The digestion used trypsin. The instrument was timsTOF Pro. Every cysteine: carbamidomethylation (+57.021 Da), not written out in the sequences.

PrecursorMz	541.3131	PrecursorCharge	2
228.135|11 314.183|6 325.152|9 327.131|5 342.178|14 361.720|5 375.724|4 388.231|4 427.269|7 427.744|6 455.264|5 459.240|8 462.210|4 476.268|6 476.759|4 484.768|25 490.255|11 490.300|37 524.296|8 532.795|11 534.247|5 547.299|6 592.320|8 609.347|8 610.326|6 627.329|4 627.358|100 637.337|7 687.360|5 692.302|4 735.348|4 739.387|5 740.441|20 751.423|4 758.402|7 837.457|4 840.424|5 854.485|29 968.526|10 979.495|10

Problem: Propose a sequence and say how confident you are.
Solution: LNNIHTITR
Conf.: 0.99

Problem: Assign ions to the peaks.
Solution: 627.358 = y5 | 490.300 = y4 | 854.485 = y7 | 484.768 = y8++ | 740.441 = y6 | 342.178 = b3 | 532.795 = precursor-NH3++ | 228.135 = b2 | 968.526 = y8 | 325.152 = b3-NH3 | 592.320 = b5 | 609.347 = y5-H2O | 427.269 = a4 | 610.326 = y5-NH3 | 314.183 = y5++ | 427.744 = y7++ | 455.264 = b4 | 361.720 = y6-H2O++ | 837.457 = y7-NH3

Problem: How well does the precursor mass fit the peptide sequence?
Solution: The error is +7.1 ppm relative to the theoretical m/z of 541.3093.